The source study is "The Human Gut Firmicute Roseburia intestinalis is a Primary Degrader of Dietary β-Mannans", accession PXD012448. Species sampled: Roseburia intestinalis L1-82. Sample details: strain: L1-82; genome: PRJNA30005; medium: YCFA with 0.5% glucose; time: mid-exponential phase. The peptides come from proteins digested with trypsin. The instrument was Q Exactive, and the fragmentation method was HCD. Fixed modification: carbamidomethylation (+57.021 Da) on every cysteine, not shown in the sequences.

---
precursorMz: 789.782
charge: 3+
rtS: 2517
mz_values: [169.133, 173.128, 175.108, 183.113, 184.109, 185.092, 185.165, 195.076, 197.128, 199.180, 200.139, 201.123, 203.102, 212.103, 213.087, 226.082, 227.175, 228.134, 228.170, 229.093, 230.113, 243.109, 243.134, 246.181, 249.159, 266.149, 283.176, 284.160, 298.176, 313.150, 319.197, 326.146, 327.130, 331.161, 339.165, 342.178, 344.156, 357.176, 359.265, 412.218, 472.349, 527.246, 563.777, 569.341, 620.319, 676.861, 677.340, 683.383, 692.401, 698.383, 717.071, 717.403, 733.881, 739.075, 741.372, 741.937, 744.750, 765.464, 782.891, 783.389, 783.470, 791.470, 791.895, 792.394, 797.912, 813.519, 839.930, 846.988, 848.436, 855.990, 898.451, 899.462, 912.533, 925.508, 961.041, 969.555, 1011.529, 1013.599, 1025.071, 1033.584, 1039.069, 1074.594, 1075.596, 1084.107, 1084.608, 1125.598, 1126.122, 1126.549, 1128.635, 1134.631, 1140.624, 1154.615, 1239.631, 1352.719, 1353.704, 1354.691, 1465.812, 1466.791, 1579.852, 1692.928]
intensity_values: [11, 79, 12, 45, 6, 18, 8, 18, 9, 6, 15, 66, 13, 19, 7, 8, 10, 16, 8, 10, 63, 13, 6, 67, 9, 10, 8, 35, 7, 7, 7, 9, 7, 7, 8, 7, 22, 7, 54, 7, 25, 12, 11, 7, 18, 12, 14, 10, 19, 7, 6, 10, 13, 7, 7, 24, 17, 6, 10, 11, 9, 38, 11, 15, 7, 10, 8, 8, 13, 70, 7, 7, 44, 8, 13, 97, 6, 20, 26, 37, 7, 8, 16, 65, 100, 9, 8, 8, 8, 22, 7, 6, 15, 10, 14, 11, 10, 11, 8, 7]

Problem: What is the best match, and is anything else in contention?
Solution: VTTQNLEVVRVDAENNLLLVK (99%)

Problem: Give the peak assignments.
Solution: 1084.61 (y19++ isotope); 969.56 (y17++); 173.13 (a2); 855.99 (y15++); 246.18 (y2); 201.12 (b2); 1084.11 (y19++); 230.11 (int TQ); 359.27 (y3); 183.11 (b2-H2O); 912.53 (y16++); 791.47 (y14++); 1033.58 (y18++); 284.16 (b3-H2O); 1025.07 (y18-NH3++); 472.35 (y4); 741.94 (y13++); 1134.63 (y20++); 344.16 (int TQN); 1013.60 (y9); 212.10 (int TQ-H2O); 692.40 (y12++); 185.09 (int TT-H2O); 1075.60 (y19-NH3++); 228.13 (int NL); 200.14 (int NL-CO); 961.04 (y17-NH3++); 203.10 (int TT); 243.11 (int QN); 527.25 (b5-NH3); 175.11 (int TT-CO); 813.52 (y7); 227.18 (int LL); 229.09 (int NN); 326.15 (int TQN-H2O); 339.17 (int NLE-H2O); 1126.12 (y20-NH3++); 846.99 (y15-H2O++); 228.17 (y2-H2O); 1128.64 (y10); 342.18 (int NNL); 313.15 (int TTQ-H2O); 331.16 (int TTQ); 357.18 (int NLE); 412.22 (b4-H2O); 243.13 (int LE); 199.18 (int LL-CO)

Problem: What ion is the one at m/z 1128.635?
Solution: At m/z 1128.635 the ion is y10, which denotes the last 10 residues (DAENNLLLVK), charge 1+.

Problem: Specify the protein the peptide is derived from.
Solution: Large ribosomal subunit protein uL3 (rplC, C7GD05), residues 186 to 206.

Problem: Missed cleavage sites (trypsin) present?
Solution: 1 left uncut: after R10.